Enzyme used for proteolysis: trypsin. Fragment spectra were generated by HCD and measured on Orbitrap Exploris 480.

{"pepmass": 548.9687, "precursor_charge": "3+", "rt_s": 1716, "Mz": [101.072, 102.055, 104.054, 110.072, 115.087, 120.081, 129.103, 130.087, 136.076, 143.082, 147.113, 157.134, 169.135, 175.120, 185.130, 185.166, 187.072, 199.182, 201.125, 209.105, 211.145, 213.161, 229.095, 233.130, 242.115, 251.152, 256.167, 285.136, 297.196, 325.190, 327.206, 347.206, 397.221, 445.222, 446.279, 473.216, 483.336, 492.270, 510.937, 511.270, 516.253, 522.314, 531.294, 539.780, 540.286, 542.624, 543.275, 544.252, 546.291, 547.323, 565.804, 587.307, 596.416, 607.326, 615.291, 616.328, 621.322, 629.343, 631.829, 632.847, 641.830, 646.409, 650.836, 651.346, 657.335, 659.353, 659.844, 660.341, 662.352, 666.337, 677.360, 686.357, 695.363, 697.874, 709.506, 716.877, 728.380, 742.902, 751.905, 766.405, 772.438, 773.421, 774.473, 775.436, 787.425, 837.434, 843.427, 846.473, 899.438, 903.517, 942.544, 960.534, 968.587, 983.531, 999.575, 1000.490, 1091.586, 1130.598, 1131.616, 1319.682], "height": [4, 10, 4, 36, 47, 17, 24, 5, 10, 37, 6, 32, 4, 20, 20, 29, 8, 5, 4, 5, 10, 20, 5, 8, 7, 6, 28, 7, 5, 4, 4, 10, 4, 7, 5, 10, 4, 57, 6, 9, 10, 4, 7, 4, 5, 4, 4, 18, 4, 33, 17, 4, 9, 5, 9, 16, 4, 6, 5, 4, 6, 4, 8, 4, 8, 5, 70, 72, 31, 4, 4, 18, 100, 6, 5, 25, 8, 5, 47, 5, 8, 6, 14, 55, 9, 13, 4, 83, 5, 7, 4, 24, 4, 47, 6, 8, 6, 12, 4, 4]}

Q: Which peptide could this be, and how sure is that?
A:
1. AALASTFHALDTVTAR, 90%

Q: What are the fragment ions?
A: 175.120 = y1 +R; 347.206 = y3 +TA; 446.279 = y4 +V; 547.323 = y5 +T; 775.436 = y7 +LD; 846.473 = y8 +A; 1130.598 = y10 +FH; 565.804 = y10^2; 616.328 = y11^2 +T; 659.844 = y12^2 +S; 695.363 = y13^2 +A; 751.905 = y14^2 +L; 787.425 = y15^2 +A; 143.082 = b2 +AA; 256.167 = b3 +L; 327.206 = b4 +A; 662.352 = b7 +STF; 983.531 = b10 +HAL; 492.270 = b10^2; 607.326 = y11-18^2; 650.836 = y12-18^2; 686.357 = y13-18^2; 742.902 = y14-18^2; 115.087 = a2; 157.134 = int. AL-28; 185.130 = int. AL; 201.125 = int. TV; 209.105 = int. HA; 285.136 = int. FH; 473.216 = int. STFH; 110.072 = immonium H; 120.081 = immonium F; 660.341 = y12^2+i

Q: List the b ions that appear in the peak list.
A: b2, b3, b4, b7 and b10.

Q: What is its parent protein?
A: Mce/MlaD domain-containing protein (DVU_0610, Q72EG8, Nitratidesulfovibrio vulgaris), residues 171 to 186.

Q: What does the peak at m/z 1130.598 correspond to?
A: The identity of the m/z 1130.598 peak is y10: the last 10 residues (FHALDTVTAR), charge 1+.

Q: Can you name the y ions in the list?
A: y1, y3, y4, y5, y7, y8, y10, y11, y12, y13, y14 and y15.